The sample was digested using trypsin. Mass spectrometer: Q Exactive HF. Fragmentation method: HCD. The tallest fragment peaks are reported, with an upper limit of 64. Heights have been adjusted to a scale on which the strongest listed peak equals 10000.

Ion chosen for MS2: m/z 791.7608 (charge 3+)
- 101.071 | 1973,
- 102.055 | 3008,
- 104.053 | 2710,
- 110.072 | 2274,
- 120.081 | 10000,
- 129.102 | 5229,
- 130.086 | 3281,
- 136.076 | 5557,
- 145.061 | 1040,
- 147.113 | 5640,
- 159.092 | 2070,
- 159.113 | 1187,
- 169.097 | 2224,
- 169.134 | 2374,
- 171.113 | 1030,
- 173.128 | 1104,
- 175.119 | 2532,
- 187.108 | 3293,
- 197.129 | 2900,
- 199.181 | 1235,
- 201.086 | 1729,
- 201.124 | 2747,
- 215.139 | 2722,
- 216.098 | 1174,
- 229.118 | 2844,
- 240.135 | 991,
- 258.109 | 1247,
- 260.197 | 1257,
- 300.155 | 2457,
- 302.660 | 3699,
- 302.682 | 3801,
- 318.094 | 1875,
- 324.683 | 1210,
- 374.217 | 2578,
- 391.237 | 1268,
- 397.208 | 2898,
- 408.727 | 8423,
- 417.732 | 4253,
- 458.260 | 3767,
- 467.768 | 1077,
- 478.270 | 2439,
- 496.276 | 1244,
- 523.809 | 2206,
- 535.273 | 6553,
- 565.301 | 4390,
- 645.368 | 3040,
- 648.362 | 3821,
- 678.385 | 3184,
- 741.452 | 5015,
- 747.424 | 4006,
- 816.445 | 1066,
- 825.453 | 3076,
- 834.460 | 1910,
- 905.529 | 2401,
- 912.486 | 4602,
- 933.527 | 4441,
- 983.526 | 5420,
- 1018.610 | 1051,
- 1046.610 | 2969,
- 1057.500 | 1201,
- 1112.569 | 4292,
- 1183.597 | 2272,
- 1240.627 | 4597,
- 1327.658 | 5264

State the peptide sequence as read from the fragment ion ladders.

For the precursor at m/z 791.7608 in charge state 3+, the neutral mass is 2372.261 Da.

y series, C-terminal end first, starting from the mass of water plus a proton (19.018):
y1 147.113: +128.095 = K
y2 260.197: +113.084 = L/I
y3 391.237: +131.040 = M
y4 478.270: +87.033 = S
y5 565.301: +87.031 = S
y6 678.385: +113.084 = L/I
y7 825.453: +147.068 = F
y8 912.486: +87.033 = S
y9 983.526: +71.040 = A
y10 1112.569: +129.043 = E
y11 1183.597: +71.028 = A
y12 1240.627: +57.030 = G
y13 1327.658: +87.031 = S
MH+ minus the last y ion: 1045.61 = a stretch that the mass alone does not identify

Take a proton (1.007) as the start and read the b series from the N-terminus:
b? 535.273: +534.266 = a stretch that the mass alone does not identify
b? 648.362: +113.089 = L/I
b? 747.424: +99.062 = V
b? 834.460: +87.036 = S
b? 933.527: +99.067 = V
b? 1046.610: +113.083 = L/I

Together the steps give [gap 534.266]LVSVLSGAEASFLSSMLK, with each open stretch written as its mass. Leu and Ile weigh the same, so both are written L.

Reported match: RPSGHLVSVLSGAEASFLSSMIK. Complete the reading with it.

The gap of 534.266 is RPSGH, calculated 534.266.
Whole peptide: calculated 2372.252 Da, measured 2372.261.

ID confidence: 99%
Labelled peaks:
mz,ion
102.055,imm E
104.053,imm M
110.072,imm H
120.081,imm F
129.102,y1-H2O+
130.086,y1-NH3+
145.061,SG internal
147.113,y1+
159.113,VS-CO internal
169.097,VS-H2O internal
173.128,LS-CO internal
187.108,VS internal
201.086,AE internal
201.124,LS internal
216.098,SGA internal
258.109,GAE internal
260.197,y2+
324.683,b6++
374.217,b7++
391.237,y3+
408.727,b8-H2O++
417.732,b8++
458.260,b9-H2O++
478.270,y4+
523.809,b10++
535.273,b5+
565.301,y5+
648.362,b6+
678.385,y6+
747.424,b7+
816.445,b8-H2O+
825.453,y7+
834.460,b8+
905.529,a9+
912.486,y8+
933.527,b9+
983.526,y9+
1018.610,a10+
1046.610,b10+
1112.569,y10+
1183.597,y11+
1240.627,y12+
1327.658,y13+